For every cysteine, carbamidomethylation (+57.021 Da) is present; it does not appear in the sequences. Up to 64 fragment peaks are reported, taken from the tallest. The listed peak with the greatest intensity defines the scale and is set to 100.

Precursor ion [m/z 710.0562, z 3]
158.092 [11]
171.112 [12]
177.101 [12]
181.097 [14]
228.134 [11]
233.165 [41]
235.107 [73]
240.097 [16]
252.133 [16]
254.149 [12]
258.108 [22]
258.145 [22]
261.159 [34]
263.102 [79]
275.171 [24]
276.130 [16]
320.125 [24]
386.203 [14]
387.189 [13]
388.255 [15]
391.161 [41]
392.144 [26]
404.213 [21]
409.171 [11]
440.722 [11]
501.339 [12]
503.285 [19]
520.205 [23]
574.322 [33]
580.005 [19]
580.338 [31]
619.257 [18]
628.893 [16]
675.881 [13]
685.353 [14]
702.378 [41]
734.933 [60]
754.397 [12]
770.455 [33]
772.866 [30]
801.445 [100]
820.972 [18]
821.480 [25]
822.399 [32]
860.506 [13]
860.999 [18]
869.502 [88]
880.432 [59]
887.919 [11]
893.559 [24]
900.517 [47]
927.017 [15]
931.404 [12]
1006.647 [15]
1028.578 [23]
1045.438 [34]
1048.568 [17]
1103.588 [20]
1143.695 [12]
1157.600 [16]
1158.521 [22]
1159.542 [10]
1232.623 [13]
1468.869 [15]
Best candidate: AGFDPTAPDLHLGHVVLLQK
Reliability: 0.99
Modified residues: none
Elemental formula: C98H154N26O27
Intensity explained: 31%
Cleavages seen: 12 of 19
Protein match: Tyrosine--tRNA ligase (tyrS, O67632)
Protein positions: 37-56
Organism: Aquifex aeolicus
Precursor neutral mass: 2127.147 Da
Assigned peaks: 869.50 y16²⁺, 734.93 y13²⁺, 391.16 b4, 770.46 y14²⁺, 821.48 y15²⁺ 13C, 275.17 y2, 320.13 int(GFD), 893.56 y8, 258.15 y2-NH3, 820.97 y15²⁺, 861.00 y16-NH3²⁺, 628.89 y11²⁺, 276.13 b3, 1468.87 y13, 388.26 y3, 927.02 y17²⁺, 1006.65 y9, 860.51 y16-H2O²⁺, 1143.70 y10, 501.34 y4
Probably co-isolated: DFEQVVQAVQEK, 2+, precursor 710.36. Ions: 263.10 b2, 392.14 b3, 404.21 y3, 503.29 y4, 520.21 b4, 574.32 y5, 702.38 y6, 801.45 y7, 900.52 y8, 1028.58 y9

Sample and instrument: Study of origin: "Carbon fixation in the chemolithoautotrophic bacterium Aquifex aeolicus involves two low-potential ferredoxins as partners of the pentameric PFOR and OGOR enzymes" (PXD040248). The sample originates from Aquifex aeolicus. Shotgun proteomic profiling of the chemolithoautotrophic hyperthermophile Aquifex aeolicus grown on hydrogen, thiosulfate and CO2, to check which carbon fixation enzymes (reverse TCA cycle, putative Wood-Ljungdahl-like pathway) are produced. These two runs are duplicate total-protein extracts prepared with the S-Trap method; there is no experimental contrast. Sample conditions: strain: VF5; material: cells; medium: SME mineral medium with thiosulfate under H2/CO2; time: late exponential phase; extract: total protein extract (5% SDS), S-Trap digestion. The sample was digested using trypsin. MS2 spectra: HCD, acquired on Q Exactive.